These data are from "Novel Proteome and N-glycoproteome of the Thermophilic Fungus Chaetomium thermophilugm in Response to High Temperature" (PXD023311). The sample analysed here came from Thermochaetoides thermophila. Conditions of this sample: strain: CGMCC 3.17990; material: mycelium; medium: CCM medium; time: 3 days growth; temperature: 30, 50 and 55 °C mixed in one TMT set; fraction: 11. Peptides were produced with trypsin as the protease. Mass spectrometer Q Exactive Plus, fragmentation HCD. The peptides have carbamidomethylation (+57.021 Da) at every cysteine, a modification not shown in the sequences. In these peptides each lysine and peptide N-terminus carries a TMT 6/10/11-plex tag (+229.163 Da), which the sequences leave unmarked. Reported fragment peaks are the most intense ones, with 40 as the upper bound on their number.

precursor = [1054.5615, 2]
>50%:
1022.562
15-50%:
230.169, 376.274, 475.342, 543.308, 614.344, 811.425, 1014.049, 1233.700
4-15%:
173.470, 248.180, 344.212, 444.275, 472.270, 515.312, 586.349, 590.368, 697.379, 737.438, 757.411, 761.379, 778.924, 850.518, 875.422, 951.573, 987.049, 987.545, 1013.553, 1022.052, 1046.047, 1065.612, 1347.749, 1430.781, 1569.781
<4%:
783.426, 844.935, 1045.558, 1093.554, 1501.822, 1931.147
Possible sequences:
- NQAAM[Oxidation]NPANTIFDVK (99%)
PTMs: oxidation on M5; Elemental formula: C86[13C]8H152N22[15N]2O28S; Calculated mass: 2107.1138 Da; Intensity explained: 82%; Bonds covered: 13 of 14; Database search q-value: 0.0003; Neutral mass: 2107.108 Da
Fragment ions:
| m/z | ion |
|---|---|
| 230.17 | tag ion |
| 344.21 | b1 |
| 376.27 | y1 |
| 444.28 | a2 |
| 472.27 | b2 |
| 475.34 | y2 |
| 515.31 | a3 |
| 543.31 | b3 |
| 586.35 | a4 |
| 590.37 | y3 |
| 614.34 | b4 |
| 697.38 | b5-CH4SO |
| 737.44 | y4 |
| 761.38 | b5 |
| 811.43 | b6-CH4SO |
| 850.52 | y5 |
| 875.42 | b6 |
| 951.57 | y6 |
| 1022.56 | parent-CH4SO++ |
| 1045.56 | parent-H2O++ |
| 1046.05 | parent-NH3++ |
| 1065.61 | y7 |
| 1093.55 | b9-CH4SO |
| 1233.70 | y9 |
| 1347.75 | y10 |
| 1430.78 | y11-CH4SO |
| 1501.82 | y12-CH4SO |
| 1569.78 | b13-CH4SO |